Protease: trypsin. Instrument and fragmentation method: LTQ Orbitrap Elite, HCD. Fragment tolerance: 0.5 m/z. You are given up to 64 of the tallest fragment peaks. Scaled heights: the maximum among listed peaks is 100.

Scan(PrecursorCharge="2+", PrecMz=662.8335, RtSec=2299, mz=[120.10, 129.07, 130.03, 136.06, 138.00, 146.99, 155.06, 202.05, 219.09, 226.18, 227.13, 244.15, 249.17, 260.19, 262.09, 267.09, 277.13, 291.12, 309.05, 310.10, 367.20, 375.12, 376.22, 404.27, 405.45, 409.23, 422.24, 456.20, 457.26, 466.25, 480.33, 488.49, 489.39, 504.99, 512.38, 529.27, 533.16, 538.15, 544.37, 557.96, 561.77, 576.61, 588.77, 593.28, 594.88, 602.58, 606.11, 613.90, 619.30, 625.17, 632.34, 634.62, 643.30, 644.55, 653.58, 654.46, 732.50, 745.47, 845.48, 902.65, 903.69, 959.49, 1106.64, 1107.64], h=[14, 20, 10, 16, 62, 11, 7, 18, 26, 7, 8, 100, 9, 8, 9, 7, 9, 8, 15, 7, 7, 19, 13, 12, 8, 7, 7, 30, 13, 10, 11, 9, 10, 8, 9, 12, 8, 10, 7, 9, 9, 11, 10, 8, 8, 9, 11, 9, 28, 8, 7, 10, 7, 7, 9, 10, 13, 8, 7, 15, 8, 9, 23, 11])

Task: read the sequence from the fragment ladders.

For the precursor at m/z 662.8335 in charge state 2+, the neutral mass is 1323.652 Da.

The y series is read from the C-terminus and starts from water plus a proton (19.018):
y1 146.99: +127.97 = K/Q
y2 244.15: +97.16 = P
y4 456.20: +212.05 = a gap that may be D + P, or L/I + V (this step gives no order)
y5 619.30: +163.10 = Y
y6 732.50: +113.20 = L/I
y7 845.48: +112.98 = L/I
y8 959.49: +114.01 = N
y9 1106.64: +147.15 = F
From the final y ion to the whole peptide (MH+): 218.02 = a gap that may be A + F, or A + M(+15.99), or C + D, or M + S (this step gives no order)

b series | from N-terminus | start H+ (1.007):
b2 219.09: +218.08 = a gap that may be A + F, or A + M(+15.99), or C + D, or M + S (this step gives no order)
b? 593.28: +374.19 = residues left unassigned

These singly charged ions give only part of the sequence: [218.08 Da]FNLLY[212.05 Da]P(K/Q). Read L as L or I.

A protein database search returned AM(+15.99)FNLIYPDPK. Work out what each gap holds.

The gap of 218.08 is AM(+15.99), calculated 218.073.
The gap of 212.05 is PD, calculated 212.080.
The peptide's calculated mass is 1323.653 Da.

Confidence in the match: 0.99
Fragment ions: 120.10 imm. F, 129.07 y1-H2O, 136.06 imm. Y, 146.99 y1, 219.09 b2, 226.18 y2-H2O, 227.13 y2-NH3, 244.15 y2, 456.20 y4, 480.33 b4 or y8++, 593.28 b5, 619.30 y5, 732.50 y6, 845.48 y7, 959.49 y8, 1106.64 y9, 1107.64 y9 M+1